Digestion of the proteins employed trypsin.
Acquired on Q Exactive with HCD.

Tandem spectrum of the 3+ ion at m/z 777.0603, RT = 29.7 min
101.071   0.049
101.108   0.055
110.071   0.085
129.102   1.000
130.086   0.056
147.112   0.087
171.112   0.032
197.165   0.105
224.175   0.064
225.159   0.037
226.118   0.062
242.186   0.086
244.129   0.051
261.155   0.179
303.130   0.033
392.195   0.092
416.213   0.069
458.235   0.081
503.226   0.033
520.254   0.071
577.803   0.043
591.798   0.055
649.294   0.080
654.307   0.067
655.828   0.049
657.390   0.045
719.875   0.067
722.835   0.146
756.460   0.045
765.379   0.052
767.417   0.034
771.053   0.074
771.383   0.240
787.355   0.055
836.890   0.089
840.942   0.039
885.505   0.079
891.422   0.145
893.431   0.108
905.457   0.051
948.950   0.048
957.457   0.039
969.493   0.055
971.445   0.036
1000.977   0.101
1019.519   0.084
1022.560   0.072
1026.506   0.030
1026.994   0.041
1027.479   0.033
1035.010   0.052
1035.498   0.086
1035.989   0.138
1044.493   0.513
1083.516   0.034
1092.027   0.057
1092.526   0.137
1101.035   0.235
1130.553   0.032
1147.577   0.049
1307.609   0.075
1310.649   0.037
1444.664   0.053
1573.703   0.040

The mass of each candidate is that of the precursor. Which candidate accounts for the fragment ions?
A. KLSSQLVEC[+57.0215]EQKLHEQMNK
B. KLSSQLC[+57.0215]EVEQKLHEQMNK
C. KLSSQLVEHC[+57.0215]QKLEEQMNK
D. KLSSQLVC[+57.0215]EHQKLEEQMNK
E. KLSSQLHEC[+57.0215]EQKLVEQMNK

Pick C, KLSSQLVEHC[+57.0215]QKLEEQMNK. Ion matches (b and y): 24 for A, 18 for B, 34 for C, 28 for D and 19 for E.

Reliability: 99%
What each peak is: Q immonium (101.07), a1 (101.11), H immonium (110.07), y1-H2O (129.10), y1-NH3 (130.09), y1 (147.11), b2-H2O (224.18), b2-NH3 (225.16), b2 (242.19), y2-NH3 (244.13), y2 (261.16), int. SSQ (303.13), y3 (392.20), int. LSSQ (416.21), y4-NH3 (503.23), y4 (520.25), b10^2 (591.80), y5 (649.29), y10^2 (654.31), b11^2 (655.83), b6 (657.39), b12^2 (719.88), y11^2 (722.84), b7 (756.46), b13-H2O^2 (767.42), parent-H2O^3 (771.05), parent-NH3^3 (771.38), y12^2 (787.36), y13^2 (836.89), b14^2 (840.94), b8 (885.51), y7 (891.42), y14^2 (893.43), b15^2 (905.46), y15-NH3^2 (948.95), y15^2 (957.46), b16^2 (969.49), y16^2 (1000.98), y8 (1019.52), b9 (1022.56), b17^2 (1035.01), y17-H2O^2 (1035.50), y17-NH3^2 (1035.99), y17^2 (1044.49), b18-NH3^2 (1083.52), b18^2 (1092.03), y18-NH3^2 (1092.53), y18^2 (1101.04), y9-NH3 (1130.55), y9 (1147.58), y10 (1307.61), b11 (1310.65), y11 (1444.66), y12 (1573.70)